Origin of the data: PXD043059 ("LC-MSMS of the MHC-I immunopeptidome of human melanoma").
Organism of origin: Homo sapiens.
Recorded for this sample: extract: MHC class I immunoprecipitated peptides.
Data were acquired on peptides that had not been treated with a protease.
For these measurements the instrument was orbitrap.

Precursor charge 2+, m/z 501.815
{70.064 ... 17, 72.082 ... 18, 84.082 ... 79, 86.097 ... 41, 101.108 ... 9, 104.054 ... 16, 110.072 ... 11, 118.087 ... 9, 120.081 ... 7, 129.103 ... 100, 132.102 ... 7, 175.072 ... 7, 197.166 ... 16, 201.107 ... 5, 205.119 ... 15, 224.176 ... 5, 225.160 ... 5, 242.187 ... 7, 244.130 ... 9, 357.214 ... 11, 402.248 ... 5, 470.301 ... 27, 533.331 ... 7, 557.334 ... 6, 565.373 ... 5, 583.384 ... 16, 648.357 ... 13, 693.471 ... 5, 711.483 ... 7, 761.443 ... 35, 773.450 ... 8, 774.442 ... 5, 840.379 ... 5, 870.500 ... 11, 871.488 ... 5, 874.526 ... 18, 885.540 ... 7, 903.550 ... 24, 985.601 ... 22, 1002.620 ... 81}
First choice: KLLDKISSV (98%)
Explained intensity: 56%
Bonds covered: 7 of 8
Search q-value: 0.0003
Protein match: Spatacsin (SPG11, Q96JI7)
Peak annotations: 118.087 = y1 | 205.119 = y2 | 533.331 = y5 | 648.357 = y6 | 761.443 = y7 | 874.526 = y8 | 242.187 = b2 | 470.301 = b4 | 711.483 = b6 | 885.540 = b8 | 224.176 = b2-H2O | 225.160 = b2-NH3 | 693.471 = b6-H2O | 101.108 = a1 | 1002.620 = parent | 357.214 = int(LDK) | 72.082 = imm(V) | 84.082 = imm(K-NH3) | 86.097 = imm(L/I)